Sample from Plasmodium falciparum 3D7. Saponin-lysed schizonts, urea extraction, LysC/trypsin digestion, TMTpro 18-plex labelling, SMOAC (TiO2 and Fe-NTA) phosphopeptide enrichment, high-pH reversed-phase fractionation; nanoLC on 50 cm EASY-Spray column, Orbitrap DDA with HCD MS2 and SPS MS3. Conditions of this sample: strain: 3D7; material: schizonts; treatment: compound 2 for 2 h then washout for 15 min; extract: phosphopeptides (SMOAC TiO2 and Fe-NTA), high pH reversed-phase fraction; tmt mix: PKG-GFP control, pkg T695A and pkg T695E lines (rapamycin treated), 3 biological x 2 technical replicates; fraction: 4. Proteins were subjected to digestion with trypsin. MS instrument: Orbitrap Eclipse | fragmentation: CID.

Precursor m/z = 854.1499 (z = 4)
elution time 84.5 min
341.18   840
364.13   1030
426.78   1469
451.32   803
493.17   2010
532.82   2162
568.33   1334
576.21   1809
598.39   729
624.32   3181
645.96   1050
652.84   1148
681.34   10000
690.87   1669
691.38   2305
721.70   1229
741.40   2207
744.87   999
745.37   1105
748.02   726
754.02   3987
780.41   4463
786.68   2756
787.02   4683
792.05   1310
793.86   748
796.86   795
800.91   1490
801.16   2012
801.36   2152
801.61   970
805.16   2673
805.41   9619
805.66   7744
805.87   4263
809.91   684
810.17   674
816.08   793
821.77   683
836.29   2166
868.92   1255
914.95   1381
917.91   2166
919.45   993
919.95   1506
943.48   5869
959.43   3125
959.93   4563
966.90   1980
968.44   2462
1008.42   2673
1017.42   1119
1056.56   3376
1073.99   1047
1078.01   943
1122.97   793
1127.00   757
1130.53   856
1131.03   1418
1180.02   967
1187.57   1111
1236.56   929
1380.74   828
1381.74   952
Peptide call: [+304.2071]-K[+304.2071]DET[+79.9663]AAS[+79.9663]DC[+57.0215]ADTPNILYVGPHQSR (99%)
Mods: a TMTpro tag on the N-terminus, a TMTpro tag on K1, phosphorylation on T4, phosphorylation on S7 and carbamidomethylation on C9
Molecular formula: C126[13C]14H225N35[15N]4O53P2S
Monoisotopic mass: 3412.5657 Da
From protein: Polyadenylate-binding protein (PF3D7_1224300, Q8I5H4)
Protein positions: 402-425
Measured neutral mass: 3412.570 Da
Assignments:
341.18   840 "y6++"
364.13   1030 "?"
426.78   1469 "b2++"
451.32   803 "?"
493.17   2010 "?"
532.82   2162 "b4-H3PO4++"
568.33   1334 "b5-H3PO4++"
576.21   1809 "?"
598.39   729 "?"
624.32   3181 "y5"
645.96   1050 "?"
652.84   1148 "b6++"
681.34   10000 "y6"
690.87   1669 "y12++"
691.38   2305 "y12++ isotope"
721.70   1229 "?"
741.40   2207 "y13++"
744.87   999 "b8-H3PO4++"
745.37   1105 "b8-H3PO4++ isotope"
748.02   726 "?"
754.02   3987 "?"
780.41   4463 "y7"
786.68   2756 "?"
787.02   4683 "?"
792.05   1310 "?"
793.86   748 "b8++"
796.86   795 "?"
800.91   1490 "?"
801.16   2012 "?"
801.36   2152 "?"
801.61   970 "?"
805.16   2673 "?"
805.41   9619 "?"
805.66   7744 "?"
805.87   4263 "?"
809.91   684 "?"
810.17   674 "?"
816.08   793 "?"
821.77   683 "?"
836.29   2166 "?"
868.92   1255 "?"
914.95   1381 "?"
917.91   2166 "b11-H3PO4++"
919.45   993 "?"
919.95   1506 "?"
943.48   5869 "y8"
959.43   3125 "?"
959.93   4563 "?"
966.90   1980 "b11++"
968.44   2462 "b12-H3PO4++"
1008.42   2673 "b12-H2O++"
1017.42   1119 "b12++"
1056.56   3376 "y9"
1073.99   1047 "b14-H3PO4++"
1078.01   943 "?"
1122.97   793 "b14++"
1127.00   757 "?"
1130.53   856 "b15-H3PO4++"
1131.03   1418 "b15-H3PO4++ isotope"
1180.02   967 "?"
1187.57   1111 "?"
1236.56   929 "?"
1380.74   828 "y12"
1381.74   952 "y12 isotope"